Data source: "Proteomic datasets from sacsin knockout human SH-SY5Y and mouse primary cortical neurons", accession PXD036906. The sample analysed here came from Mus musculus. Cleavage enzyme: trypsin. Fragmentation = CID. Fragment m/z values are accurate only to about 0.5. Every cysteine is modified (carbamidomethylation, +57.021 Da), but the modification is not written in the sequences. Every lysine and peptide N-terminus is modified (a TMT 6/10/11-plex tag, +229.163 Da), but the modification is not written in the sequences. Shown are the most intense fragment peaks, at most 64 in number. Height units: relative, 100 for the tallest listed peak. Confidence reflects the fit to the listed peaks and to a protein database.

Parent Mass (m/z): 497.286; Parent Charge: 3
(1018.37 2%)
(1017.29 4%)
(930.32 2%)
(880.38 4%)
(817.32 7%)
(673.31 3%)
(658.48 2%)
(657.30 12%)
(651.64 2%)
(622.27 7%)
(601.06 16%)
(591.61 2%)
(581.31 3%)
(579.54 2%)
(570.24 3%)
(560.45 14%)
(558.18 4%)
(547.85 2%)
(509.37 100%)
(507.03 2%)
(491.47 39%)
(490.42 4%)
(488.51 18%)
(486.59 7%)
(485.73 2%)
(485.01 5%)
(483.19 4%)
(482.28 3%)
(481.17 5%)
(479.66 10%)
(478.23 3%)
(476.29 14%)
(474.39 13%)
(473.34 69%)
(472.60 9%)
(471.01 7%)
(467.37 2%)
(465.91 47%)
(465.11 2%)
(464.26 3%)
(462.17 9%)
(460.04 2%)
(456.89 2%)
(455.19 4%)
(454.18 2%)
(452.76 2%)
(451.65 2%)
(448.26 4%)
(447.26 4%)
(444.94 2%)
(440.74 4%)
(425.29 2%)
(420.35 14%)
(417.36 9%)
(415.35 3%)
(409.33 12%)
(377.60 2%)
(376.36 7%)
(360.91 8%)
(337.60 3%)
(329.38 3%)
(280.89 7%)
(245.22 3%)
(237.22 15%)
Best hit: DNVVCLSPK
Assignment confidence: 99%
Elemental formula: C59[13C]8H114N14[15N]2O19S
Bond coverage: 5 of 8
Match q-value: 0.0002
Protein match: 60S ribosomal export protein NMD3 (Nmd3, Q99L48)
Taxon: Mus musculus
Observed mass: 1488.836 Da
Order taken from the database: D1-V4
Labelled peaks: b7++ = 509.37 | y2+ = 473.34 | b6++ = 465.91 | p-H2O+++ = 491.47 | y2++ = 237.22 | y3+ = 560.45 | y2+ iso1 = 474.39 | b4+ = 657.30 | b5++ = 409.33 | y5++ = 417.36 | b5+ = 817.32 | y1+ = 376.36 | y4+ = 673.31 | b4+ iso1 = 658.48